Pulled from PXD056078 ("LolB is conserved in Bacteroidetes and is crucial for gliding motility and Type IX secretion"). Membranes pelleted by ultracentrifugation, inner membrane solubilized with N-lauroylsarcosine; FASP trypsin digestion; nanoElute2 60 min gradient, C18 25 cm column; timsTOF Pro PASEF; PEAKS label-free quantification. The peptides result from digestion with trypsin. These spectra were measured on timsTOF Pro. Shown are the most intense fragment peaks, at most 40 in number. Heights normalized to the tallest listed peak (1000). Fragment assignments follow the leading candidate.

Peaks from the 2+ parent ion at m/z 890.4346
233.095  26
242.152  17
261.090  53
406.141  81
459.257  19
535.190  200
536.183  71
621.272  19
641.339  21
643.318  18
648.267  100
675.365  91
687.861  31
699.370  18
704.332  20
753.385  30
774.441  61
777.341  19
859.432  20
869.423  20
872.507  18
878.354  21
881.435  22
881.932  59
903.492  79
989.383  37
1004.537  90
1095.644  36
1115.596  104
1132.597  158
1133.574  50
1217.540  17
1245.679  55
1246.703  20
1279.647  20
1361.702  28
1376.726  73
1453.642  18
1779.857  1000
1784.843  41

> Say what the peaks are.
675.365: y(6), 774.441: y(7) +V, 903.492: y(8) +E, 1004.537: y(9) +T, 1132.597: y(10) +Q, 1245.679: y(11) +I, 687.861: y(12)^2 +E, 753.385: y(13)^2 +M, 406.141: b(3) +[Gln->pyro-Glu]-QYM, 535.190: b(4) +E, 648.267: b(5) +I, 459.257: y(4)-17, 989.383: b(8)-17, 881.435: p-18^2, 881.932: p-17^2, 1779.857: p

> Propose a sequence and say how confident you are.
[Gln->pyro-Glu]-QYMEIQTEVQANSKK (high)

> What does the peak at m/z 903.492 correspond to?
Peak at m/z 903.492, assigned y(8): the last 8 residues (EVQANSKK), charge 1+.

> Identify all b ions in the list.
b3, b4 and b5.